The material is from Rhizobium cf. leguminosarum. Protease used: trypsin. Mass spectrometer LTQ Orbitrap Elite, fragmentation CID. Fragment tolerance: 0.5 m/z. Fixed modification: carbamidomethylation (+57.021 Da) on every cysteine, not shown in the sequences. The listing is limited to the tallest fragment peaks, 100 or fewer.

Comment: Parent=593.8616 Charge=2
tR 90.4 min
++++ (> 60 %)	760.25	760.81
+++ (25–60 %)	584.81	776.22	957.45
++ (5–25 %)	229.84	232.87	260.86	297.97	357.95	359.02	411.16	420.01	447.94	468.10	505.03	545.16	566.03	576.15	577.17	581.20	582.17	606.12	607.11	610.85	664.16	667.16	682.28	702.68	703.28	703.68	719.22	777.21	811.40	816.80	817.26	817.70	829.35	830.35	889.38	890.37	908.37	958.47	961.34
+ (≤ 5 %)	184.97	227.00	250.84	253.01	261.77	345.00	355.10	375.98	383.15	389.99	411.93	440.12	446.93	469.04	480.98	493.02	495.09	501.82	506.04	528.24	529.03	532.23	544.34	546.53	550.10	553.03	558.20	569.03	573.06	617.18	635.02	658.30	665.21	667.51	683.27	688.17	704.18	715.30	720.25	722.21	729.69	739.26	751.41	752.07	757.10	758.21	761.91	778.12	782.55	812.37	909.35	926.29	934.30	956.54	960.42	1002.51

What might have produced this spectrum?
{"IAILGLTFKPN": "99%"}

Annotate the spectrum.
  584.81 parent-H2O²⁺
  957.45 b9
  776.22 y7
  229.84 y2
  505.03 y4
  958.47 b9 iso1
  606.12 y5
  777.21 y7 iso1
  581.20 b6
  829.35 b8
  411.16 b4
  719.22 y6
  468.10 b5
  357.95 y3
  682.28 b7
  297.97 b3
  889.38 y8
  664.16 b7-H2O
  811.40 b8-H2O
  607.11 y5 iso1
  506.04 y4 iso1
  812.37 b8-H2O iso1
  720.25 y6 iso1
  469.04 b5 iso1
  665.21 b7-H2O iso1
  683.27 b7 iso1
  758.21 y7-H2O
  383.15 a4
  184.97 b2

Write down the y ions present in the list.
y2, y3, y4, y5, y6, y7 and y8.